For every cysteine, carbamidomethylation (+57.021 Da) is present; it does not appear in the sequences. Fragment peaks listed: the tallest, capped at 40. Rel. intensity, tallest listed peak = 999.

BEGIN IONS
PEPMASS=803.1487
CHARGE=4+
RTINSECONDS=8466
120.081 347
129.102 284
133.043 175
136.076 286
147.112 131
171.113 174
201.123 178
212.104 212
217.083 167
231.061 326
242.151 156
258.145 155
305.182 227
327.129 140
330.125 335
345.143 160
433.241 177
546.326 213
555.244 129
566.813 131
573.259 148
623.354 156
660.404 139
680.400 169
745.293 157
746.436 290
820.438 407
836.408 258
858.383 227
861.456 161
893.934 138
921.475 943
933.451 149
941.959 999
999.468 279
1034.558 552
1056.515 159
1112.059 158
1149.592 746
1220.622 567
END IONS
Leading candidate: DDVAQTDLLQIDPNFGSKEDFDSLLQSAK (confidence 90%)
PTMs: none; Chemical formula: C139H217N35O52; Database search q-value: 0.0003; From protein: Amino acid transporter heavy chain SLC3A2 (SLC3A2, P08195); Location: 270-298; Species: Homo sapiens
Labelled peaks:
120.081,Imm-F
129.102,y1-H2O
147.112,y1
171.113,internal-VA
201.123,y2-NH3
212.104,internal-PN
217.083,internal-TD
231.061,b2
242.151,internal-LQ
258.145,internal-KE
305.182,y3
327.129,internal-DPN
330.125,b3
433.241,y4
546.326,y5
745.293,b7
746.436,y7
836.408,y15++
858.383,b8
861.456,y8
933.451,y17-NH3++
941.959,y17++
999.468,y18++

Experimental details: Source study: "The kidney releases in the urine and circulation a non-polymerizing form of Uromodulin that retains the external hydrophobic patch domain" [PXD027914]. The sample derives from Homo sapiens. Recorded for this sample: material: urine; method: Orbitrap Exploris 480, FAIMS 3 compensation voltages, 180 min gradient. Protein digestion was performed with trypsin. For these spectra the fragmentation method was HCD.